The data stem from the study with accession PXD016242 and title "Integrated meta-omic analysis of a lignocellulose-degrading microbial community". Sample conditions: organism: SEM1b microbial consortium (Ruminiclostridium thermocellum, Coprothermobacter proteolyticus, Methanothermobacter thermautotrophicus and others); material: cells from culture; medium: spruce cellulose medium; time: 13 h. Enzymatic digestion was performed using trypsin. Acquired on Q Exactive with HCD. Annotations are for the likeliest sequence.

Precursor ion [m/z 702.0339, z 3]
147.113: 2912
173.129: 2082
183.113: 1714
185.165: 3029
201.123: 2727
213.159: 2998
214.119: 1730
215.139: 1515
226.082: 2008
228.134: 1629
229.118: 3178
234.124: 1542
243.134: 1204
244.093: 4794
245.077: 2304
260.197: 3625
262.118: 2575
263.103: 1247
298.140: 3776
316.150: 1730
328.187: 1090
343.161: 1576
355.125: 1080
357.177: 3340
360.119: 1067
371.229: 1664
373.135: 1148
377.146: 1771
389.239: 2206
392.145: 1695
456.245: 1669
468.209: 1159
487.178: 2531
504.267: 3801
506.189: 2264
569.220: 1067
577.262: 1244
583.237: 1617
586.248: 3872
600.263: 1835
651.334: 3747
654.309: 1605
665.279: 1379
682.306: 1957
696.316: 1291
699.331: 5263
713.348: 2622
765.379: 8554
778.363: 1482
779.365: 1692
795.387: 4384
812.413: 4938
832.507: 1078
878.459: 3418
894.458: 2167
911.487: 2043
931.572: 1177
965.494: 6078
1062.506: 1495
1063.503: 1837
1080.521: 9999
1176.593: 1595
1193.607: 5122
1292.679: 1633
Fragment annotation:
- y1, 147.113
- int(SL-CO), 173.129
- int(SL-H2O), 183.113
- int(LV-CO), 185.165
- int(SL), 201.123
- int(LV), 213.159
- b2, 214.119
- int(EL-CO), 215.139
- int(NE-H2O), 226.082
- int(LN), 228.134
- int(LD), 229.118
- int(NF-CO), 234.124
- int(EL), 243.134
- int(NE), 244.093
- int(DE), 245.077
- y2, 260.197
- int(NF), 262.118
- int(FD), 263.103
- int(LDS-H2O), 298.140
- int(LDS), 316.150
- int(VLD), 328.187
- b3, 343.161
- int(ENE-H2O), 355.125
- int(NEL), 357.177
- y3-H2O, 371.229
- int(ENE), 373.135
- int(NFD), 377.146
- y3, 389.239
- int(FDE), 392.145
- int(NENE), 487.178
- y4, 504.267
- int(NFDE), 506.189
- b5-NH3, 569.220
- b5, 586.248
- y5, 651.334
- b6-NH3, 682.306
- b6, 699.331
- y6, 765.379
- b7-NH3, 795.387
- b7, 812.413
- y7, 878.459
- b8-NH3, 894.458
- b8, 911.487
- y8, 965.494
- y9-H2O, 1062.506
- y9-NH3, 1063.503
- y9, 1080.521
- y10, 1193.607
- y11, 1292.679
Candidate: VNENELLVLDSLNFDEIK
ID confidence: near certain
Modifications: none; Matched intensity: 86%; Backbone bonds with an ion: 15 of 17; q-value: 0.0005; Protein match: Large ribosomal subunit protein uL4 (rplD, A3DJH3); Residues: 118-135; Neutral mass: 2103.080 Da; Residues the ladder does not order: V1-N2, N4-E5